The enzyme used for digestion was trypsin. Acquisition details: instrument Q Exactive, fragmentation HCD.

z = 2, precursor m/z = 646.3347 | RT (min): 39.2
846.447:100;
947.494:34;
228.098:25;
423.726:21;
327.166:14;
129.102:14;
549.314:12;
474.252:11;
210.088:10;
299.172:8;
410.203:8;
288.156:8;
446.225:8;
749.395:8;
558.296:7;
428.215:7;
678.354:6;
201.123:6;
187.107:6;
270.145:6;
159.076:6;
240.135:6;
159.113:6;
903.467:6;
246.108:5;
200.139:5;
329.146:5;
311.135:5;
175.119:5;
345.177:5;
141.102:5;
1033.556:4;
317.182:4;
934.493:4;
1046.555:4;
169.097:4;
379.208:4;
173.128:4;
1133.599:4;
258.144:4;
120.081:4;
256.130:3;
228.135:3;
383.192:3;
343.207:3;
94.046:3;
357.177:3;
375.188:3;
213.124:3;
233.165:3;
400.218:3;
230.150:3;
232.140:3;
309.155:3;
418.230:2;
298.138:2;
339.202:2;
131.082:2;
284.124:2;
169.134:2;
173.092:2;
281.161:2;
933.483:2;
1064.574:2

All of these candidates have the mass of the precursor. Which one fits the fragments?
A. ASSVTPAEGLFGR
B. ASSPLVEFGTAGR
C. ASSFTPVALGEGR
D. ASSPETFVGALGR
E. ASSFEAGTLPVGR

The answer is A.

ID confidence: firm, 99%
Identified fragments:
175.12 → y1
232.14 → y2
379.21 → y3
549.31 → y5
678.35 → y6
749.40 → y7
846.45 → y8
423.73 → y8(2+)
947.49 → y9
474.25 → y9(2+)
1046.56 → y10
1133.60 → y11
159.08 → b2
246.11 → b3
345.18 → b4
446.23 → b5
558.30 → y11-H2O(2+)
228.10 → b3-H2O
327.17 → b4-H2O
428.22 → b5-H2O
131.08 → a2
317.18 → a4
418.23 → a5
141.10 → int. PA-CO
159.11 → int. SV-CO
169.10 → int. PA
173.13 → int. VT-CO
187.11 → int. SV
201.12 → int. VT
270.15 → int. TPA
288.16 → int. SVT
298.14 → int. PAE
375.19 → int. SSVT
120.08 → imm F